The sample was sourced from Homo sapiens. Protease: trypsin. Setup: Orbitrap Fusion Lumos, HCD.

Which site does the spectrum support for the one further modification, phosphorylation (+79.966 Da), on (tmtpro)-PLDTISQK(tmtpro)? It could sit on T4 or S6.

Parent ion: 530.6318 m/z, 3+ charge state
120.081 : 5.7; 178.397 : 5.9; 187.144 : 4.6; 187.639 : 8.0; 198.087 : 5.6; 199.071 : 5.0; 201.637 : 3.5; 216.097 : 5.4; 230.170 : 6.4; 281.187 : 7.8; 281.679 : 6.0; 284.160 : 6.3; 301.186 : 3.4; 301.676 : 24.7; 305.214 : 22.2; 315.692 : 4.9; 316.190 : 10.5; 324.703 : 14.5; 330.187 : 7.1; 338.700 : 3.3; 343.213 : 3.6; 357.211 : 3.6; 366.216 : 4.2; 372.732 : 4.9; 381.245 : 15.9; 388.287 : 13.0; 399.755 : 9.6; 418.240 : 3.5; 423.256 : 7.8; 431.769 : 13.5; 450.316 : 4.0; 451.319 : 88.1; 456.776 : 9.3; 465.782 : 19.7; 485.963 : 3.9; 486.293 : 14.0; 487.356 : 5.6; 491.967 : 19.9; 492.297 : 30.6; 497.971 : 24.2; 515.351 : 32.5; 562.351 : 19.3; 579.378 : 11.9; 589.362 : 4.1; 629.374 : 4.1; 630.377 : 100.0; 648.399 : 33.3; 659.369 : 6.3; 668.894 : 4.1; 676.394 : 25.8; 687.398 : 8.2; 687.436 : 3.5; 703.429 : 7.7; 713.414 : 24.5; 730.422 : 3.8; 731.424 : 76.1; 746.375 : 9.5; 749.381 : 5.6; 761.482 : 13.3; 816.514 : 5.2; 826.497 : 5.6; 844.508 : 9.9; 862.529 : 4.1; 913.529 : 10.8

A fit to b4+ at 731.424, y3+ at 746.375 and b5+ at 844.508 is obtained with S6 and not with T4. The site is S6, and the peptide is written (tmtpro)-PLDTIS(ph)QK(tmtpro).

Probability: 99%
Assigned peaks:
| m/z | ion |
|---|---|
| 281.68 | y2-NH3++ |
| 305.21 | intact tag |
| 324.70 | y3-H3PO4++ |
| 381.25 | y4-H3PO4++ |
| 431.77 | y5-H3PO4++ |
| 451.32 | y1+ |
| 487.36 | a2+ |
| 497.97 | prec-H3PO4+++ |
| 515.35 | b2+ |
| 562.35 | y2-NH3+ |
| 579.38 | y2+ |
| 630.38 | b3+ |
| 648.40 | y3-H3PO4+ |
| 703.43 | a4+ |
| 713.41 | b4-H2O+ |
| 731.42 | b4+ |
| 746.38 | y3+ |
| 761.48 | y4-H3PO4+ |
| 816.51 | a5+ |
| 826.50 | b5-H2O+ |
| 844.51 | b5+ |
| 862.53 | y5-H3PO4+ |
| 913.53 | b6-H3PO4+ |